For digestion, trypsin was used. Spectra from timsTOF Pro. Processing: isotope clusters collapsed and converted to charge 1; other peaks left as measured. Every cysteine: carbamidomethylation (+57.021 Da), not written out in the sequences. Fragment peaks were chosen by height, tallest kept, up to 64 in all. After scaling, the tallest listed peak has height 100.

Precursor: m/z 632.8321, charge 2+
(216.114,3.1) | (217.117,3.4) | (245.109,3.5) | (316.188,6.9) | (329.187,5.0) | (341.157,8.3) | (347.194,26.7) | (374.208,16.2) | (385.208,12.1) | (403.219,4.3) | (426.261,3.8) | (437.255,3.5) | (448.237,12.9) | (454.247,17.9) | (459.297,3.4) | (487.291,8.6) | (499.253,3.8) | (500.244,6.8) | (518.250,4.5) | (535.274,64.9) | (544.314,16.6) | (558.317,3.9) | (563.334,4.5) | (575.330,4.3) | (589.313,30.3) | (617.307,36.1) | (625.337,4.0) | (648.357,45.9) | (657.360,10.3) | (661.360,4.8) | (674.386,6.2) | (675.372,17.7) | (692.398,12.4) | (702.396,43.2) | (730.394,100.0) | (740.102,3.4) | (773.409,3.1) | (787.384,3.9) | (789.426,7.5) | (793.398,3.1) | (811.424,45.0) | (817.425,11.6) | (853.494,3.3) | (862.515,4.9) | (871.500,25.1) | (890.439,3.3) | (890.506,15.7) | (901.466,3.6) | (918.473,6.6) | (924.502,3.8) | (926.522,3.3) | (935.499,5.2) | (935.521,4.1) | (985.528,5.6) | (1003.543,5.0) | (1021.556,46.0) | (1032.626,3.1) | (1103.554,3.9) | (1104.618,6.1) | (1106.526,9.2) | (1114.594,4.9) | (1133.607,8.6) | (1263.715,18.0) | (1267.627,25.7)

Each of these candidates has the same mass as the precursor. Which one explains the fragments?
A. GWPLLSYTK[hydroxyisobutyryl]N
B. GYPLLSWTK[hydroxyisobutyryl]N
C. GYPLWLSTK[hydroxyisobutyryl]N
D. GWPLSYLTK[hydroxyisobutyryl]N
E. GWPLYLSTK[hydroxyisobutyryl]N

(E)
Per candidate, the matched b and y ions number 9 for A, 5 for B, 8 for C, 9 for D and 13 for E.

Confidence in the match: 90%
Matched peaks:
  216.114 a2
  316.188 internal TK[hydroxyisobutyryl]
  341.157 b3
  347.194 y2
  374.208 internal PLY
  385.208 internal STK[hydroxyisobutyryl]-H2O
  403.219 internal STK[hydroxyisobutyryl]
  448.237 y3
  454.247 b4
  487.291 internal PLYL
  518.250 y4-NH3
  535.274 y4
  589.313 a5
  617.307 b5
  648.357 y5
  675.372 internal PLYLST
  702.396 a6
  730.394 b6
  789.426 a7
  811.424 y6
  817.425 b7
  918.473 b8
  924.502 y7
  1003.543 y8-H2O
  1021.556 y8
  1114.594 b9-H2O